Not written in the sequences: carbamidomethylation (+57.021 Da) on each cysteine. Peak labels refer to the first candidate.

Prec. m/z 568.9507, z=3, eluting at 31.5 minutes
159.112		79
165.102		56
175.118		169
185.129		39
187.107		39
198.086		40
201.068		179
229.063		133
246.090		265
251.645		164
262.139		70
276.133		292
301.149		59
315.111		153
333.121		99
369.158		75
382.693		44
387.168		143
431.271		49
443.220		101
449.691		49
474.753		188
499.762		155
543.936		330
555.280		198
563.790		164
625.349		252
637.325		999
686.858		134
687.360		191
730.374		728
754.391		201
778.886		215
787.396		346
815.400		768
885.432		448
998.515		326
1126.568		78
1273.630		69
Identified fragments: 159.112 (internal SV-CO); 175.118 (y1); 187.107 (internal SV); 229.063 (b2-NH3); 246.090 (b2); 276.133 (internal FQ); 301.149 (internal NSV); 315.111 (b3-H2O); 333.121 (b3); 431.271 (y3); 443.220 (y7 2+); 499.762 (y8 2+); 555.280 (y9-NH3 2+); 563.790 (y9 2+); 625.349 (y5); 637.325 (y10 2+); 686.858 (y11 2+); 687.360 (y11 2+ M+1); 730.374 (y12 2+); 754.391 (y6); 778.886 (y13-NH3 2+); 787.396 (y13 2+); 885.432 (y7); 998.515 (y8); 1126.568 (y9); 1273.630 (y10)
Putative IDs:
* MNSVFQIMEGHQKR: 99%
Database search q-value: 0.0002 | Measured neutral mass: 1703.830 Da | Residues whose order the peaks leave open: G10-H11, Q12-K13

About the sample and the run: This sample is of Mycolicibacterium smegmatis origin. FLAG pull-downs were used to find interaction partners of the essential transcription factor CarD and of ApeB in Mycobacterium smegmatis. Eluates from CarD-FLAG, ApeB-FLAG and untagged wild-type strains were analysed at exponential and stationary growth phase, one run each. The sample: material: cells; genotype: CarD-FLAG; treatment: anhydrotetracycline induction; dose: 1 ng/mL anhydrotetracycline; time: stationary phase (24 h); medium: Middlebrook 7H9 with 0.2% glycerol and 0.05% Tween 80; extract: anti-FLAG immunoprecipitation eluate. Digestion of the proteins employed trypsin. Tandem mass spectra were obtained on Orbitrap Fusion Lumos by means of HCD fragmentation.